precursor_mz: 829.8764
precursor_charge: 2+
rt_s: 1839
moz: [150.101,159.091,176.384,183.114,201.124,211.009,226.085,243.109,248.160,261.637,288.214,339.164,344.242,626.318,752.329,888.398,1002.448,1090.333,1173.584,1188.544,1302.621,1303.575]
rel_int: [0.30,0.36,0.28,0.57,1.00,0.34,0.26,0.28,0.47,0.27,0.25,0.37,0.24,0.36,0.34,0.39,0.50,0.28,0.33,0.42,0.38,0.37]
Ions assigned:
* 248.16 = y2+ +TK
* 626.32 = y5+ +TNY
* 888.40 = y7+ +DF
* 1002.45 = y8+ +N
* 1188.54 = y9+ +W
* 339.16 = b3-H2O+
* 201.12 = a2+
* 243.11 = int. QN
* 159.09 = Imm-W
Putative peptide: EVQNWNDFTNYTK
Reliability: 0.90
Modifications: none; Precursor error: +0.6 ppm; Share of listed intensity explained: 50%

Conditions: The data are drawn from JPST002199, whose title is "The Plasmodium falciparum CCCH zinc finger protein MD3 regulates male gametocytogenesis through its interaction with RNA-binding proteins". Sample conditions: organism: Plasmodium falciparum. The peptides come from proteins digested with trypsin. Fragmentation | HCD.